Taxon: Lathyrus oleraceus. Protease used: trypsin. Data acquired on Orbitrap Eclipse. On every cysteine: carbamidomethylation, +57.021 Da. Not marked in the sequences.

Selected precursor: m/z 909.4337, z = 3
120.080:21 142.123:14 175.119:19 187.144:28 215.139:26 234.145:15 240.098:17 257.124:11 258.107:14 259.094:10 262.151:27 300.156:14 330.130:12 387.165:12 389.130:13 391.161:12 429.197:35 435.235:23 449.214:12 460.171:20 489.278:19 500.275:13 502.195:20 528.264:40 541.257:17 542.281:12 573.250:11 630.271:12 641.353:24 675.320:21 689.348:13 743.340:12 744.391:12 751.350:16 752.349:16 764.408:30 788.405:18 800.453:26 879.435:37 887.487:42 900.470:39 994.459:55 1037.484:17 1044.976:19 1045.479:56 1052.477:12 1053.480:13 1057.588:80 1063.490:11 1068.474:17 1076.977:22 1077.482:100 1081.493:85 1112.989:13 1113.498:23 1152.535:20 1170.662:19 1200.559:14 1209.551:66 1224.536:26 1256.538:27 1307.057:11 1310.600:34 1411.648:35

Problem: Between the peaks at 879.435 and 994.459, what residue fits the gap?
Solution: Between the peaks lies a gap of 115.024, matching asparagine (N) with deamidation, for which the residue mass is 115.027.

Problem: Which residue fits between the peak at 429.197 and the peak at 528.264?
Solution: Spacing 99.067 -> valine (V), residue mass 99.068.

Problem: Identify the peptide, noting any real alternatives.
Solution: VAEEVIFGQENVTTGASN[+0.9840]DFQQVSR
Confidence: 0.99

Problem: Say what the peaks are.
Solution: 120.080 F immonium; 175.119 y1; 262.151 y2; 300.156 b3; 330.130 internal AEE; 389.130 internal ASN[+0.9840]D; 391.161 internal DFQ; 429.197 b4; 489.278 y4; 500.275 a5; 528.264 b5; 541.257 y9^2; 641.353 b6; 764.408 y6; 879.435 y7; 994.459 y8; 1063.490 y9-18; 1081.493 y9; 1152.535 y10; 1209.551 y11; 1310.600 y12; 1411.648 y13

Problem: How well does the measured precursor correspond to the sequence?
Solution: -1.4 ppm, based on a calculated m/z of 909.4350.

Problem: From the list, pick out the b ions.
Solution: b3, b4, b5 and b6.